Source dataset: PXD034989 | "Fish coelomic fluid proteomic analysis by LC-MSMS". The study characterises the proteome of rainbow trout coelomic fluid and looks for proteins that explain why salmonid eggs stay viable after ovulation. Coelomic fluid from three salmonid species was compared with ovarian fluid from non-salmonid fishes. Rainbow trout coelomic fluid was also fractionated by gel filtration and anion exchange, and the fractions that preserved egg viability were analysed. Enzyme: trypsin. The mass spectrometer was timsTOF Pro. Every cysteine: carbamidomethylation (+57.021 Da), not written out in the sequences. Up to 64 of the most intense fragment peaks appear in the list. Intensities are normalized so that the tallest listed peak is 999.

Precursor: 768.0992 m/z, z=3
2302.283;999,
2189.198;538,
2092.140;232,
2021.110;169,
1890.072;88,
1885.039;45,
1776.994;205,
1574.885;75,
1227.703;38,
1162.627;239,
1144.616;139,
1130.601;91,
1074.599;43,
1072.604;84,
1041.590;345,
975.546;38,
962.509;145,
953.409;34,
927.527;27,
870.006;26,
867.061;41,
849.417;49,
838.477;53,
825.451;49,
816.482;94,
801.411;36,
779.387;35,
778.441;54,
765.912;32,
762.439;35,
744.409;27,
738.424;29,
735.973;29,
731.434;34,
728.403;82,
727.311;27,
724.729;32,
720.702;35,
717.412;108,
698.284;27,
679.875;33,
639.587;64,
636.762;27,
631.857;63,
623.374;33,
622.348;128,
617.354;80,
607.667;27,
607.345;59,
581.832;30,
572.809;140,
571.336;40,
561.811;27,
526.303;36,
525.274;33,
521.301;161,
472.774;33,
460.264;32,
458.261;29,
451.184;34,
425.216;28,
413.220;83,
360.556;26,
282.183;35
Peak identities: y7 717.412; y8 816.482; y9^2 472.774; y10 1041.590; y10^2 521.301; y12 1227.703; y15 1574.885; y16^2 838.477; y17 1776.994; y18 1890.072; y19 2021.110; y20 2092.140; y21 2189.198; b3 282.183; b4 413.220; b5 526.303; b7 728.403; b8 825.451; b9 962.509; b11 1162.627; b13^2 679.875; b18 1885.039; y9-17 927.527; b11-18 1144.616; b11-18^2 572.809; b12-18^2 622.348; p 2302.283
Candidate sequences:
1. IPAMLTTPHLSVPQVGLELASK - 99%
PTMs: none; Chemical formula: C104H176N26O30S; Monoisotopic mass: 2301.2766 Da; Cleavages seen: 16 of 21; Measured neutral mass: 2301.276 Da; Residues whose order the peaks leave open: G16-E18, L19-K22